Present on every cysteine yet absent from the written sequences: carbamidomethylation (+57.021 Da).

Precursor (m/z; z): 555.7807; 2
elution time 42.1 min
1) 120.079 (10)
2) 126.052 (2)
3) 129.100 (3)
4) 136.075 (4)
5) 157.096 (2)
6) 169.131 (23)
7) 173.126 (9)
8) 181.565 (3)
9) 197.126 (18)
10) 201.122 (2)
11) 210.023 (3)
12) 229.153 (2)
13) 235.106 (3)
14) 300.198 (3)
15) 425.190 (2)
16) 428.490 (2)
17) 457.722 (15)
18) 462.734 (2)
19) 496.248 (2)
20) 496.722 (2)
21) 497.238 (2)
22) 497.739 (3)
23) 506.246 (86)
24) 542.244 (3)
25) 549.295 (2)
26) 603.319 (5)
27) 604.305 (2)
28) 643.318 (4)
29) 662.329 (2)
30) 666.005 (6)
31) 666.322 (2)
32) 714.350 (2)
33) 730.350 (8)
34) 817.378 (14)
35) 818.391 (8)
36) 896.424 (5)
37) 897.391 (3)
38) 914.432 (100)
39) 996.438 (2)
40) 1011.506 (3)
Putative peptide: VPPSSFSRFS 0.99
Mods: none
Formula: C51H75N13O15
Calculated monoisotopic mass: 1109.5506 Da
Backbone bonds with an ion: 6 of 9
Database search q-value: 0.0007
Measured neutral mass: 1109.547 Da
Residues whose order the peaks leave open: S7-S10
Fragment assignments:
Imm-F: 120.079
a2: 169.131
b2: 197.126
y2-18: 235.106
y8^2: 457.722
y4: 496.248
y9-18^2: 497.238
y9-17^2: 497.739
y9^2: 506.246
y5: 643.318
y6: 730.350
y7: 817.378
y8-18: 896.424
y8: 914.432

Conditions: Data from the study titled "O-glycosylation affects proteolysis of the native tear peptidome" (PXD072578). Sample source (organism): Homo sapiens. Experimental condition: material: tear fluid; extract: endogenous peptides (10 kDa filtrate). Enzyme: none (no digestion step). Fragmentation was carried out by HCD, with Orbitrap Eclipse as the instrument.